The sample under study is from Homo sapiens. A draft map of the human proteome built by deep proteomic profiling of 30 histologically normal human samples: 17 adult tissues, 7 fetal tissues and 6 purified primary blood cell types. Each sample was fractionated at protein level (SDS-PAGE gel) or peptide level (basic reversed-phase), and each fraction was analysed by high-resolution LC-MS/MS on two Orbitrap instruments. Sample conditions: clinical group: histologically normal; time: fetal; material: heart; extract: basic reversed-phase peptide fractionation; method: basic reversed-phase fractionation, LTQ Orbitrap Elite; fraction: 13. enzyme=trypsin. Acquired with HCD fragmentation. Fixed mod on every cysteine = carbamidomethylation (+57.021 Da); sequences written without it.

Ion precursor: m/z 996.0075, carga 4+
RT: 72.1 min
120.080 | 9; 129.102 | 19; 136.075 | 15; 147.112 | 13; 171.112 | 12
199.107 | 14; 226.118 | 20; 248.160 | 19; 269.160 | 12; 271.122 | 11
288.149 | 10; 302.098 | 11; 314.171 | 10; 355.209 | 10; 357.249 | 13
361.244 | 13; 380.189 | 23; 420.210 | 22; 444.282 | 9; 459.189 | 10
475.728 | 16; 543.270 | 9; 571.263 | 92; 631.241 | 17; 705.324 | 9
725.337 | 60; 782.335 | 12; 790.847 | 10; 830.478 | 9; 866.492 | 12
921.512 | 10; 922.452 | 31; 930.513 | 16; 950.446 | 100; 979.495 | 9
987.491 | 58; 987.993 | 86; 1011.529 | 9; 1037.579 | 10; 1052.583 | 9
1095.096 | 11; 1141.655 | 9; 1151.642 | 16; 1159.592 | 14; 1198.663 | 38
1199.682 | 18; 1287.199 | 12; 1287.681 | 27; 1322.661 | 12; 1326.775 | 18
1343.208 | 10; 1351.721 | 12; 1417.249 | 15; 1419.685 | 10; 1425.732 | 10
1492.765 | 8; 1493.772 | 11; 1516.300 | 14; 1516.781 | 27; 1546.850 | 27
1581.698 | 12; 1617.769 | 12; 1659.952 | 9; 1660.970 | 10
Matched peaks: y(1)-H2O (129.102); Y immonium (136.075); y(1) (147.112); int. LG (171.112); int. PT (199.107); int. PQ (226.118); y(2) (248.160); b(2)-NH3 (271.122); b(2) (288.149); int. EGD (302.098); int. LEA (314.171); y(3) (361.244); b(9) 2+ (475.728); a(5) (543.270); b(5) (571.263); int. PTMEGD (631.241); b(7) (725.337); b(15)-NH3 2+ (782.335); b(15) 2+ (790.847); y(15) 2+ (830.478); y(17)-H2O 2+ (921.512); y(17) 2+ (930.513); b(9) (950.446); y(19) 2+ (1037.579); y(20) 2+ (1095.096); y(10) (1141.655); y(21) 2+ (1151.642); y(11) (1198.663); y(24) 2+ (1287.199); y(12) (1326.775); y(25)-NH3 2+ (1343.208); y(25) 2+ (1351.721); y(26) 2+ (1417.249); y(28) 2+ (1516.300); y(14) (1546.850); y(15) (1659.952); y(15) M+1 (1660.970)
Sequence: MRGPEPGPQPTMEGDVLDTLEALGYKGPLLEEQALTK
Confidence: 0.99
Modifications: none
Chemical formula: C174H282N44O58S2
Intensity explained: 60%
Bond coverage: 20 of 36
Protein: Protein FAM98B (FAM98B, Q52LJ0)
Residues: 1-37
Taxon: Homo sapiens
Measured neutral mass: 3980.001 Da